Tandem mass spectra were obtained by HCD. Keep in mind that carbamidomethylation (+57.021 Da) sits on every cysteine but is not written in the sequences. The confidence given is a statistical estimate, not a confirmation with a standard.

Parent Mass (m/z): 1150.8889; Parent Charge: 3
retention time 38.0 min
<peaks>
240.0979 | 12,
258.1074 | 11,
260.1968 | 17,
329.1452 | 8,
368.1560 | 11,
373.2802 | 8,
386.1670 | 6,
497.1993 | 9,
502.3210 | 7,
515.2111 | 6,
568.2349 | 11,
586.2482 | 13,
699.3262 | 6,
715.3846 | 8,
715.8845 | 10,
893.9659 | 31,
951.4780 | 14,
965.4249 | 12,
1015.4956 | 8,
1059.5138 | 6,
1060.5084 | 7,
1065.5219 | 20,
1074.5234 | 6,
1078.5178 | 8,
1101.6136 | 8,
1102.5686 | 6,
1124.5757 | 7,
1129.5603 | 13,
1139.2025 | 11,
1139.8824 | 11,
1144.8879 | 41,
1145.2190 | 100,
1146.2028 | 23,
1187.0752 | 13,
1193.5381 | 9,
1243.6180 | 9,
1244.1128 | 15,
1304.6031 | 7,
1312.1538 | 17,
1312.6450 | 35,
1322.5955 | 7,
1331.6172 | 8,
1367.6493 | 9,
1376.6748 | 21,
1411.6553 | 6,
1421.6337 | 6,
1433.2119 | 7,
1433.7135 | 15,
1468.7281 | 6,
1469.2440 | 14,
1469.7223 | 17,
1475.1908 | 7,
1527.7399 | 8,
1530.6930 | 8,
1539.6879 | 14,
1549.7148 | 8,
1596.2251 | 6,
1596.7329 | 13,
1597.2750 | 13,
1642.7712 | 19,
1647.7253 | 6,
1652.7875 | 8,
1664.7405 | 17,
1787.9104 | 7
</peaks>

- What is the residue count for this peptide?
  Residues: 29.

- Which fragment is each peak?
  p-NH3+++ at 1145.2190; p-H2O+++ at 1144.8879; y22++ isotope at 1312.6450; y15++ at 893.9659; y23++ at 1376.6748; y22++ at 1312.1538; y2 at 260.1968; b14 at 1664.7405; y21++ isotope at 1244.1128; y24++ isotope at 1433.7135; y16++ at 951.4780; b26++ at 1539.6879; b5 at 586.2482; b27++ isotope at 1596.7329; y27++ at 1597.2750; y19++ at 1129.5603; y20++ at 1187.0752; b2-H2O at 240.0979; b8 at 965.4249; b3-H2O at 368.1560; b5-H2O at 568.2349; b2 at 258.1074; y12++ isotope at 715.8845; b10 at 1193.5381; y21++ at 1243.6180; b4-H2O at 497.1993; y23-H2O++ at 1367.6493; y12++ at 715.3846; b9 at 1078.5178; internal-QEA at 329.1452; b22++ at 1331.6172; b26-H2O++ at 1530.6930; b13 at 1549.7148; y17++ at 1015.4956; y3 at 373.2802; b28++ at 1652.7875; b25++ at 1475.1908; b11 at 1322.5955; y24++ at 1433.2119; y4 at 502.3210; b9-H2O at 1060.5084; y25++ at 1468.7281; b6 at 699.3262; b12 at 1421.6337; b14-NH3 at 1647.7253; b4 at 515.2111; b27++ at 1596.2251; b3 at 386.1670

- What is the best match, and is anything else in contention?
  * EQQEAIEHIDEVQN(+0.98)EIDRLNEQASEEILK, 90%